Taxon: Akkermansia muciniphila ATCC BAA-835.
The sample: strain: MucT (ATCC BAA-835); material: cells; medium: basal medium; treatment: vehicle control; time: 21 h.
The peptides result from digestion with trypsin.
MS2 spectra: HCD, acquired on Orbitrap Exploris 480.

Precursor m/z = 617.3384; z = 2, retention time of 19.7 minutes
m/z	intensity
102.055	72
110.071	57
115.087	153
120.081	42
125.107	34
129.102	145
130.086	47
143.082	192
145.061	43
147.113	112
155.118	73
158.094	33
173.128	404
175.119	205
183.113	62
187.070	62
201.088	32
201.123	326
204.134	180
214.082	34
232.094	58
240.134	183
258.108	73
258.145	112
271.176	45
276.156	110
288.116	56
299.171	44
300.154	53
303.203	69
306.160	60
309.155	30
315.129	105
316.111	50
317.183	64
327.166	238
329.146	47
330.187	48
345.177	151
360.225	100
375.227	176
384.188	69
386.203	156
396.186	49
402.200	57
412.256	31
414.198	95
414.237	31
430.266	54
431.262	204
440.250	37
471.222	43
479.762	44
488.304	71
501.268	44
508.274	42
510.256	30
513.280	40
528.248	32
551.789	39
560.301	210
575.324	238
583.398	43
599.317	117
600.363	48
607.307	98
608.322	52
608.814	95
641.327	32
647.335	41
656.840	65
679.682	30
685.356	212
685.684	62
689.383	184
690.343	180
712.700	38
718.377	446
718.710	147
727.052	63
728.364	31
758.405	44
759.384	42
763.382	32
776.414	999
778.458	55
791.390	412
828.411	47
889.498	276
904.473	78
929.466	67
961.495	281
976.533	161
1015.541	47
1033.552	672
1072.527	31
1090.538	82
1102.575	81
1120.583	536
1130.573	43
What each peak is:
102.055,imm E
129.102,y1-H2O
130.086,y1-NH3
145.061,internal SG
147.113,y1
173.128,a2
183.113,b2-H2O
201.123,b2
214.082,internal SGS-H2O
232.094,internal SGS
240.134,b3-H2O
258.145,b3
276.156,y2
317.183,a4
327.166,b4-H2O
345.177,b4
375.227,y3
402.200,internal SISN
414.237,internal NSIV
440.250,b5-H2O
479.762,y9-H2O++
488.304,y4
508.274,y10-H2O++
551.789,y11-H2O++
641.327,b7-H2O
689.383,y6
728.364,b8-H2O
758.405,y7-H2O
759.384,y7-NH3
776.414,y7
889.498,y8
976.533,y9
1015.541,y10-H2O
1033.552,y10
1102.575,y11-H2O
1120.583,y11
Rank 1: LSGSISNSIVEK [99%]
Formula: C52H92N14O20; Bonds covered: 10 of 11; Source protein: 2-alkenal reductase (Amuc_0669, B2UPX1); Protein positions: 434-445; Measured neutral mass: 1232.662 Da
Probable second peptide in the scan: AAEGLTDSIAER/2 at m/z 616.81, with b2 143.082, y1 175.119, b4 329.146, y6 690.343, y7 791.390, y8 904.473, y9 961.495, y10 1090.538